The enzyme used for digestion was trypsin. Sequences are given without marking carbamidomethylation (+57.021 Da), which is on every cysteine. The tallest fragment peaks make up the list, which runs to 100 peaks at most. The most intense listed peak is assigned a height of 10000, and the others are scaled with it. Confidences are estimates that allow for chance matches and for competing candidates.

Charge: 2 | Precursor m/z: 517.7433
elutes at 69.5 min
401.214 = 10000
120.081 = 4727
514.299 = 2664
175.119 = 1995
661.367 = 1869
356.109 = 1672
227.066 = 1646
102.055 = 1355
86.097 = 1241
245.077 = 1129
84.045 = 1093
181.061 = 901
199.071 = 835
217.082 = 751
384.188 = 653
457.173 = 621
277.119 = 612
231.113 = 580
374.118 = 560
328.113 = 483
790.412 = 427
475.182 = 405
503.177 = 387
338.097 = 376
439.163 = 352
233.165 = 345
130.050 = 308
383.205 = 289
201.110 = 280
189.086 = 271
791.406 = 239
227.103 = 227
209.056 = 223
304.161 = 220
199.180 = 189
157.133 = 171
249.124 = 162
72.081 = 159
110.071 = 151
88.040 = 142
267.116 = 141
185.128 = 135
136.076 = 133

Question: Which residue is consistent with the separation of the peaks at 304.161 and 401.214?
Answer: gap=97.053; residue=proline (P); residue mass=97.053

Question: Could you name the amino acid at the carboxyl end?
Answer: R, that is, arginine.

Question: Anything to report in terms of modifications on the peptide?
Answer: No modification to report.

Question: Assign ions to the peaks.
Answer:
175.119 y1 +R
304.161 y2 +E
401.214 y3 +P
514.299 y4 +L
661.367 y5 +F
790.412 y6 +E
245.077 b2 +ED
374.118 b3 +E
383.205 y3-18
384.188 y3-17
227.066 b2-18
356.109 b3-18
503.177 b4-18
102.055 a1
217.082 a2
227.103 int(PE)
249.124 int(EF-28)
277.119 int(EF)
84.045 imm(E-18)
86.097 imm(L/I)
88.040 imm(D)
120.081 imm(F)

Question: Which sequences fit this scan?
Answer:
1) EDEFLPER - very strong, 99%